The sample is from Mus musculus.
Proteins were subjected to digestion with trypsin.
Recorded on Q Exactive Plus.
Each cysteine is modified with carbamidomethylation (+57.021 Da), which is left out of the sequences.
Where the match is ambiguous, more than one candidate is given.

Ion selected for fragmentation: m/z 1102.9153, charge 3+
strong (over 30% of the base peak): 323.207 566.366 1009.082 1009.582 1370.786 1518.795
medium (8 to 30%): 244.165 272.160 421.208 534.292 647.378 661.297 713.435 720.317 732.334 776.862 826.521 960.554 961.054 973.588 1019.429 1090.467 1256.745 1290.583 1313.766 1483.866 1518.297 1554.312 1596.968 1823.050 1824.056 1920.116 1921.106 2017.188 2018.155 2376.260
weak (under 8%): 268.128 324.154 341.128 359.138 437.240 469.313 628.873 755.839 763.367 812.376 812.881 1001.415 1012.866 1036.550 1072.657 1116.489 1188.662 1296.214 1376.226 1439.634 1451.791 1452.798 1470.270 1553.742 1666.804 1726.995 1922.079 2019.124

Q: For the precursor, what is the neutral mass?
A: M = (m/z − 1.00728) × 3 = 3305.724 Da.

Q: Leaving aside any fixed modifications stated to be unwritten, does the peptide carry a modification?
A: Modifications to report: none.

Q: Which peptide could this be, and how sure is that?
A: TVAPSTCSKPTCPPPELLGGPSVFIFPPKPK, probability 99%

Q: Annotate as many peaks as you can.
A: 244.165: y2, 469.313: y4, 566.366: y5, 713.435: y6, 826.521: y7, 973.588: y8, 1072.657: y9, 1256.745: y11, 628.873: y11++, 1313.766: y12, 1370.786: y13, 1483.866: y14, 1596.968: y15, 1823.050: y17, 1920.116: y18, 960.554: y18++, 1009.082: y19++, 1518.297: y28++, 272.160: b3, 1290.583: b12, 323.207: int. PPK, 324.154: int. PPE, 341.128: int. PTC-H2O, 359.138: int. PTC, 421.208: int. PPPE, 437.240: int. PPEL, 534.292: int. PPPEL, 647.378: int. PPPELL, 661.297: int. PSTCSK, 961.054: y18++ iso1, 1009.582: y19++ iso1, 1518.795: y28++ iso1, 1824.056: y17 iso1, 1921.106: y18 iso1

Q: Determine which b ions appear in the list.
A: b3 and b12.

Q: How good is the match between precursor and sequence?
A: By calculation the m/z is 1102.9137, which means an error of +1.5 ppm.

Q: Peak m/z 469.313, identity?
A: The ion observed at m/z 469.313 is y4. It represents the last 4 residues (PKPK), charge 1+.